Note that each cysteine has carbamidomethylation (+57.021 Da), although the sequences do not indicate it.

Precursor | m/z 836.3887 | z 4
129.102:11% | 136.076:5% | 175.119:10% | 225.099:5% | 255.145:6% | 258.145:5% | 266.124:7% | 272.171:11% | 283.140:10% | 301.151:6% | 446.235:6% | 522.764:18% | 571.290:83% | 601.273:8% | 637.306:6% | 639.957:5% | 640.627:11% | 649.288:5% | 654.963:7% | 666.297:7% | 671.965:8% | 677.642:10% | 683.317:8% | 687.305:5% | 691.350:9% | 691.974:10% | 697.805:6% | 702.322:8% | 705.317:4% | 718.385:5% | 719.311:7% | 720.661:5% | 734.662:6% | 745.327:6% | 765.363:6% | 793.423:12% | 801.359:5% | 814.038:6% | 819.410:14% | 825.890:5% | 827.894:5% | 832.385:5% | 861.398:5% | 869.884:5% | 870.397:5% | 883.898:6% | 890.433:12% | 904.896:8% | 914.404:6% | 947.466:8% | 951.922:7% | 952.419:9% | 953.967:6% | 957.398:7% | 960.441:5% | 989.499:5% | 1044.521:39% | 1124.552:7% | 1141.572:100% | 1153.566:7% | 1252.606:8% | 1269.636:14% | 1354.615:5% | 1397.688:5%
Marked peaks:
* 175.119 = y1 +R
* 272.171 = y2 +P
* 691.350 = y6
* 819.410 = y7 +Q
* 947.466 = y8 +Q
* 1044.521 = y9 +P
* 522.764 = y9++
* 1141.572 = y10 +P
* 571.290 = y10++
* 1269.636 = y11 +Q
* 1397.688 = y12 +Q
* 960.441 = y26+++
* 301.151 = b3 +(carb)-VGT
* 601.273 = b5 +YH
* 745.327 = b7 +GS
* 957.398 = b9 +PD
* 719.311 = b13++
* 904.896 = b17++
* 649.288 = b18+++ +H
* 691.974 = b19+++ +Q
* 734.662 = b20+++ +Q
* 255.145 = y2-NH3
* 1124.552 = y10-NH3
* 1252.606 = y11-NH3
* 283.140 = b3-H2O
* 225.099 = int(SH)
* 258.145 = int(VTG)
* 266.124 = int(HQ)
* 136.076 = immonium Y
Suggested sequence: (carb)-VGTYHGSPDQSHQVTGNHQQPPQQNTGFPR
Confidence in the match: 0.99
Runners-up: none found
Intensity explained: 65%
Bond coverage: 16 of 29
From protein: Caprin-1 (CAPRIN1, Q14444)
Precursor neutral mass: 3341.526 Da
Stretches of unproven order: V1-T3, G6-S7, P8-D9, Q10-Q13, V14-N17, N25-F28

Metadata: Sample from Homo sapiens. Fragmentation type: HCD.